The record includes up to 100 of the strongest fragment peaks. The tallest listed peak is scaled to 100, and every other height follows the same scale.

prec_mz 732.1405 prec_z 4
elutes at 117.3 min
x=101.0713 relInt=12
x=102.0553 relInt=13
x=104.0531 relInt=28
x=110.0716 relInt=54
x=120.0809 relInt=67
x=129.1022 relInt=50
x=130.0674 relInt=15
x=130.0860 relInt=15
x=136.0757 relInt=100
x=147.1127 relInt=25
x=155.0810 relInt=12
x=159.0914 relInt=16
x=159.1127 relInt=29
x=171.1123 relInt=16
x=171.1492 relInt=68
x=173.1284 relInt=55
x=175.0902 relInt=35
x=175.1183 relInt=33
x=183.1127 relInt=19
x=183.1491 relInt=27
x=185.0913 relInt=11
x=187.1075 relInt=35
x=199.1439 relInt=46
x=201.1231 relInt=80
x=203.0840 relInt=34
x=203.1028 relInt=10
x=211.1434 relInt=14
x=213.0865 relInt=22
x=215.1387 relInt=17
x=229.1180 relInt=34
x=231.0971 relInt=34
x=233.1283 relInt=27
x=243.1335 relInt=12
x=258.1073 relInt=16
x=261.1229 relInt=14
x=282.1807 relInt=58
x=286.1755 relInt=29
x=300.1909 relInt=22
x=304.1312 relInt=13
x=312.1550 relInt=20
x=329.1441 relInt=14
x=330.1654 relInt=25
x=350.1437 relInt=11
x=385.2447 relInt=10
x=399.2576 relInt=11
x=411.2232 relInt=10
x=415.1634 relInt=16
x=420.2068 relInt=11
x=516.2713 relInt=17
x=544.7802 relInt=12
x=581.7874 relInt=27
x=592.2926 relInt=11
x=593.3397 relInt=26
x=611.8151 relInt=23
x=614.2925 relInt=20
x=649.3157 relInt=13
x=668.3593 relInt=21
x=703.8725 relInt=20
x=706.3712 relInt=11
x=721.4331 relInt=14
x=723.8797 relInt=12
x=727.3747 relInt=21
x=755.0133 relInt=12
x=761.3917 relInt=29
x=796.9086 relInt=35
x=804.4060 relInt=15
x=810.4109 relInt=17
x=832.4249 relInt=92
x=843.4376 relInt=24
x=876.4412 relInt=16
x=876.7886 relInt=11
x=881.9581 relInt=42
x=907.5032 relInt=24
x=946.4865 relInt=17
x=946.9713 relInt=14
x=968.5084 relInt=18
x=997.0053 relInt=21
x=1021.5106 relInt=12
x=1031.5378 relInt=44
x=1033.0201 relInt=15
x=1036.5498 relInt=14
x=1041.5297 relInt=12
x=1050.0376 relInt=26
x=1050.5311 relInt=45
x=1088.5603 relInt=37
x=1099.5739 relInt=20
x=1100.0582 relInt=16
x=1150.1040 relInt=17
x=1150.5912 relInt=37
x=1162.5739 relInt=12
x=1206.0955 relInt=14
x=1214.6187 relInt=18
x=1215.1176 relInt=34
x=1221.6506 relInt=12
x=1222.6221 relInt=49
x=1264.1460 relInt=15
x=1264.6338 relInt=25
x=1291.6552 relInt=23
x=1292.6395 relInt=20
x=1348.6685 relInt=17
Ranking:
  ISVVVETVYTHVLHPYPTQITQSE[Carbamidomethyl]K - 25%
  ISVVVETVYTH[Carbamidomethyl]VLHPYPTQITQSEK - 25%
  ISVVVETVYTHVLH[Carbamidomethyl]PYPTQITQSEK - 25%
These differ only in where the modification sits.
Peak labels for the leading candidate:
101.0713 → Q immonium
102.0553 → E immonium
110.0716 → H immonium
129.1022 → y1-H2O
130.0860 → y1-NH3
136.0757 → Y immonium
147.1127 → y1
173.1284 → a2
183.1127 → b2-H2O
201.1231 → b2
282.1807 → b3-H2O
286.1755 → SVV internal
300.1909 → b3
312.1550 → VET-H2O internal
330.1654 → VET internal
385.2447 → SVVV internal
399.2576 → b4
420.2068 → y3
544.7802 → y9^2
649.3157 → y5
703.8725 → y24^4
968.5084 → y16^2
1041.5297 → y17-NH3^2
1050.0376 → y17^2
1050.5311 → y17^2 iso1
1088.5603 → y9
1099.5739 → y18^2
1150.1040 → y19^2
1206.0955 → y20-NH3^2
1214.6187 → y20^2
1215.1176 → y20^2 iso1
1264.1460 → y21^2
1348.6685 → y11

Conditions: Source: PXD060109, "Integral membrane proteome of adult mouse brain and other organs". Sample source (organism): Mus musculus. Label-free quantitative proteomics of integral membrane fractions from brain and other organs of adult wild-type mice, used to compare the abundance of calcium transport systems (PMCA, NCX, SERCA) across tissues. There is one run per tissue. Experimental condition: genotype: wild type; material: bladder; extract: integral membrane fraction (carbonate-extracted); time: adult. The digestion used trypsin.